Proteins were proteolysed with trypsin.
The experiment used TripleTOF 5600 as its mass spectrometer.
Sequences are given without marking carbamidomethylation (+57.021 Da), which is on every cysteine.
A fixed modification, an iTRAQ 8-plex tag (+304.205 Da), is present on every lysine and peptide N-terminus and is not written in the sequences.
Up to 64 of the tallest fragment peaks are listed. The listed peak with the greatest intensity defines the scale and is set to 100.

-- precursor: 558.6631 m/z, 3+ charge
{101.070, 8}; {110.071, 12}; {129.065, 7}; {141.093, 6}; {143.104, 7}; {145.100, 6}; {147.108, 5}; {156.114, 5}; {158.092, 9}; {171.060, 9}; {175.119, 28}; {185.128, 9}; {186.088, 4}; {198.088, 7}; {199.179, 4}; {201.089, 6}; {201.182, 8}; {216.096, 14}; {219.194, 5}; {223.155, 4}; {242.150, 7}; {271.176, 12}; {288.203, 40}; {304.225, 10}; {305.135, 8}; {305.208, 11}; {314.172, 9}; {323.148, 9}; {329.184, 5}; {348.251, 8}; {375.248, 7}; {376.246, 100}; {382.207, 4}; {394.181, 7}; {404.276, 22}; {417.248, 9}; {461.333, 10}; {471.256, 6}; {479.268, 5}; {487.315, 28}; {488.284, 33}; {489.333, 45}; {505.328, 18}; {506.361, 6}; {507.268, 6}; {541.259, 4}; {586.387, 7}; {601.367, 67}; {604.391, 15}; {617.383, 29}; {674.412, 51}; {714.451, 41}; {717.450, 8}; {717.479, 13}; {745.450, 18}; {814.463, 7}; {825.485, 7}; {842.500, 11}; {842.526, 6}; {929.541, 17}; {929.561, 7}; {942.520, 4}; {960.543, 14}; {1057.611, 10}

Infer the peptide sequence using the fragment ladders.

The precursor, m/z 558.6631 with charge state 3+, has neutral mass 1672.967 Da.

Series: y; read from: C-terminus; start: water plus a proton (19.018):
y1 175.119: +156.101 = R
y2 288.203: +113.084 = L/I
y3 417.248: +129.045 = E
y4 488.284: +71.036 = A
y5 601.367: +113.083 = L/I
y6 714.451: +113.084 = L/I
y7 842.500: +128.049 = Q
y8 929.541: +87.041 = S
y(n) 1057.611: +128.070 = a gap, perhaps Q, or A + G
Gap between the last y ion and the whole peptide (MH+): 616.36 = an open gap

b ladder, read from the N-terminal end, beginning with a proton (1.007):
b1 376.246: +375.239 = A with the terminal +304.21
b2 489.333: +113.087 = L/I
b3 617.383: +128.050 = Q
b4 674.412: +57.029 = G
b5 745.450: +71.038 = A
b7 960.543: +215.093 = a gap, perhaps N + T, or Q + S

Calculated mass 1672.978 Da; matched peptide ALQGASQIIAEIR. Telling L from I takes more than these masses.

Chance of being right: 99%
Peak identities:
y1 +R	175.119
y2 +I	288.203
y3 +E	417.248
y4 +A	488.284
y5 +I	601.367
y6 +I	714.451
y7 +Q	842.500
y8 +S	929.541
y10 +GA	1057.611
b1 +A	376.246
b2 +L	489.333
b3 +Q	617.383
b4 +G	674.412
b5 +A	745.450
b7 +SQ	960.543
y1-17	158.092
y2-17	271.176
y4-17	471.256
y7-17	825.485
b6-18	814.463
b7-18	942.520
a1	348.251
a2	461.333
GA internal	129.065
IA internal	185.128
QG internal	186.088
SQ-18 internal	198.088
AE internal	201.089
SQ internal	216.096
LQ internal	242.150
IAE internal	314.172
SQI internal	329.184
Q immonium	101.070